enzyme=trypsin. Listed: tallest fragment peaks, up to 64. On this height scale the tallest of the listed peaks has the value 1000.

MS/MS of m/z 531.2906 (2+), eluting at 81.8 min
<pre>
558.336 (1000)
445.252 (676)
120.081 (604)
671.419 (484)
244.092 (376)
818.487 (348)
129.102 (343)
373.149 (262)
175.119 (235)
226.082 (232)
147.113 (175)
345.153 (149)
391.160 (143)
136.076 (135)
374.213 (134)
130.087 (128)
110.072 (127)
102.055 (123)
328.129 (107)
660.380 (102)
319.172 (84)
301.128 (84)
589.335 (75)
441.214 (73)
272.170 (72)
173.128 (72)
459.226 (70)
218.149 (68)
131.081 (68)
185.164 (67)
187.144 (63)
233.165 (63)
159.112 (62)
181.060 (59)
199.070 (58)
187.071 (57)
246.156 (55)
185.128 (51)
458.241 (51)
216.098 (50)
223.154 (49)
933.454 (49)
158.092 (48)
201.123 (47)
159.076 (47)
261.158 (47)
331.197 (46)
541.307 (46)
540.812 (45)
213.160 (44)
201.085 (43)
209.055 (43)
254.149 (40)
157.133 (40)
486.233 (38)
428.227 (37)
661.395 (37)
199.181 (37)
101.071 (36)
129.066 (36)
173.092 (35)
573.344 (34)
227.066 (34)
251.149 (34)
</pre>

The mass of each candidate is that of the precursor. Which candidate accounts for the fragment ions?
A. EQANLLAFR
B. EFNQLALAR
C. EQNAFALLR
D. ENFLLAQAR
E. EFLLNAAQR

Choice D (ENFLLAQAR).

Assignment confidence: very high
Marked peaks: imm. Q 101.071, a1 102.055, imm. F 120.081, internal LA-CO 157.133, y1-NH3 158.092, y1 175.119, internal LA 185.128, a2 216.098, b2-H2O 226.082, b2-NH3 227.066, internal FL-CO 233.165, b2 244.092, y2 246.156, internal FL 261.158, b3-H2O 373.149, y3 374.213, b3 391.160, y4-NH3 428.227, y4 445.252, b4-H2O 486.233, y5-NH3 541.307, y5 558.336, y6 671.419, y7 818.487